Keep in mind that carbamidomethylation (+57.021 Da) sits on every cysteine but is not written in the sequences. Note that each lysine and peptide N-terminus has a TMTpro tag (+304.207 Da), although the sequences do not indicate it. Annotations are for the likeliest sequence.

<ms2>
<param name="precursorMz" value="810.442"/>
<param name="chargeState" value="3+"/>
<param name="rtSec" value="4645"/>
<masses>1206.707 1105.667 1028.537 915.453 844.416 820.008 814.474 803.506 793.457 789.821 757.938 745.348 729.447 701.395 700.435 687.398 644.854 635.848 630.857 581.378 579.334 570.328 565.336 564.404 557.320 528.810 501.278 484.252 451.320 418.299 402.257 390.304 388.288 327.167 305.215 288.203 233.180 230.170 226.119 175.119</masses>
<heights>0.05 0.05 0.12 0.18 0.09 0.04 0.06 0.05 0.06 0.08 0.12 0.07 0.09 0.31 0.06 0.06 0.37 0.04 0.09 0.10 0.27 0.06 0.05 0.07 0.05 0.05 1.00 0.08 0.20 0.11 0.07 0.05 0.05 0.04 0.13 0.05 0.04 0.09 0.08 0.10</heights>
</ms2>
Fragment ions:
y1 +R	175.12
y4 +PQT	501.28
y6 +ED	745.35
y7 +V	844.42
y8 +A	915.45
y9 +L	1028.54
b7^2	528.81
b8^2 +T	579.33
b9^2 +M	644.85
b10^2 +L	701.40
b11^2 +L	757.94
b12^2 +A	793.46
y4-NH3	484.25
b4-NH3	814.47
b8-H2O^2	570.33
b9-H2O^2	635.85
internal PQ	226.12
internal PQT	327.17
tag ion	305.22
Putative peptide: REQIPAGTMLLAVEDPQTR - secure, 99%
Mods: only the fixed ones | Theoretical neutral mass: 2428.3069 Da | Share of listed intensity explained: 68% | Bonds covered: 9 of 18 | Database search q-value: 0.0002

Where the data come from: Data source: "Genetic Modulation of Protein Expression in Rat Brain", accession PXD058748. The sample under study is from Rattus norvegicus. Sample conditions: material: whole brain. Proteolysis: trypsin. Spectra were acquired by HCD fragmentation; the instrument was Orbitrap Fusion.